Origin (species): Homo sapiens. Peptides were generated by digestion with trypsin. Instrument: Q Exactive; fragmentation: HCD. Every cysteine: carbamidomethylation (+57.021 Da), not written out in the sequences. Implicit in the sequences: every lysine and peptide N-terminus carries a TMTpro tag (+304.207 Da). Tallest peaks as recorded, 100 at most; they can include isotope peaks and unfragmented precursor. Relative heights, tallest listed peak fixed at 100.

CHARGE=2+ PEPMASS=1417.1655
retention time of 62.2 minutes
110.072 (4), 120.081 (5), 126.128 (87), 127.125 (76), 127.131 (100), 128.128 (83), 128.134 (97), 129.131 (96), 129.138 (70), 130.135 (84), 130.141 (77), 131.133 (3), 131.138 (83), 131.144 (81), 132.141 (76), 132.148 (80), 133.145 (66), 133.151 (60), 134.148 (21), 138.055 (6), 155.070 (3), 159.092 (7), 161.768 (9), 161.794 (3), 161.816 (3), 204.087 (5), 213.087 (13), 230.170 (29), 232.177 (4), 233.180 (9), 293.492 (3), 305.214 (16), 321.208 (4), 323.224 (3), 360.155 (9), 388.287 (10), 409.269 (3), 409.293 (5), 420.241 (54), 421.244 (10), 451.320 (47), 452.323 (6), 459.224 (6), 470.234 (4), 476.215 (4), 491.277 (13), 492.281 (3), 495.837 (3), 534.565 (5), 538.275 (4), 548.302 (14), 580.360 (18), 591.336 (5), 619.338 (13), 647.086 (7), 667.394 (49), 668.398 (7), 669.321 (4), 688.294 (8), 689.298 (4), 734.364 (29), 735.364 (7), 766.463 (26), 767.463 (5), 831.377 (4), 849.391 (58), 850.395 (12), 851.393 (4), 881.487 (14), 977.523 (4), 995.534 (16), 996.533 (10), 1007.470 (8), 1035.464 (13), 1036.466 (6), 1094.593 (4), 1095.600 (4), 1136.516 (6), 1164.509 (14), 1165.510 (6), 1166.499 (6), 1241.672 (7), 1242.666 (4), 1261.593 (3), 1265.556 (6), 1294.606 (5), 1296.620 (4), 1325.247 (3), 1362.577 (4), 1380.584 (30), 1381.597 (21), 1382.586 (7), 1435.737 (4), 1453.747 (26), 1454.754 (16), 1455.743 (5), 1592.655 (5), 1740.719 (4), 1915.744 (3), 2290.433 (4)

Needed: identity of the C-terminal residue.
Residue: lysine (K).

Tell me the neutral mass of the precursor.
2832.316 Da, which is the difference m/z − 1.00728 multiplied by 2.

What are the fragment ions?
m/z 127.131: reporter
m/z 128.134: reporter
m/z 129.131: reporter
m/z 126.128: reporter
m/z 130.135: reporter
m/z 128.128: reporter
m/z 131.138: reporter
m/z 131.144: reporter
m/z 132.148: reporter
m/z 130.141: reporter
m/z 127.125: reporter
m/z 132.141: reporter
m/z 129.138: reporter
m/z 133.145: reporter
m/z 133.151: reporter
m/z 849.391: b6
m/z 420.241: b1
m/z 667.394: y3
m/z 451.320: y1
m/z 1380.584: b10
m/z 734.364: b5
m/z 766.463: y4
m/z 1453.747: y10
m/z 1381.597: b10 M+1
m/z 134.148: reporter
m/z 580.360: y2
m/z 1454.754: y10 M+1
m/z 305.214: whole tag
m/z 995.534: y6
m/z 548.302: b3
m/z 1164.509: b8
m/z 881.487: y5
m/z 491.277: b2
m/z 619.338: b4
m/z 1035.464: b7
m/z 213.087: int DP
m/z 850.395: b6 M+1
m/z 996.533: y6 M+1
m/z 421.244: b1 M+1
m/z 360.155: int PDF
m/z 688.294: int PDFVND
m/z 1007.470: a7
m/z 735.364: b5 M+1
m/z 668.398: y3 M+1
m/z 159.092: imm W
m/z 1241.672: y8
m/z 459.224: int PDFV
m/z 452.323: y1 M+1
m/z 1136.516: a8
m/z 1036.466: b7 M+1
m/z 1165.510: b8 M+1
m/z 1265.556: b9
m/z 1592.655: b12
m/z 767.463: y4 M+1
m/z 120.081: imm F
m/z 1095.600: y7 M+1
m/z 1362.577: b10-H2O
m/z 977.523: y6-H2O
m/z 1242.666: y8 M+1
m/z 1435.737: y10-H2O
m/z 1094.593: y7
m/z 831.377: b6-H2O
m/z 689.298: int PDFVND M+1
m/z 476.215: int DFVN
m/z 851.393: b6 M+2
m/z 492.281: b2 M+1
m/z 131.133: reporter

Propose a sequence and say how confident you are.
DAGADDWETDPDFVNDVSEK
ID confidence: 99%
Lower-ranked matches: none found

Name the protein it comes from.
Src substrate cortactin (CTTN, Q14247), residues 16 to 35.

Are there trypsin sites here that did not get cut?
It has none.

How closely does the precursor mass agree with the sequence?
Theory gives m/z 1417.1684; the error is then -2.1 ppm.

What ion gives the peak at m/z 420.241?
m/z 420.241 corresponds to b1, i.e. the first residue (D), charge 1+.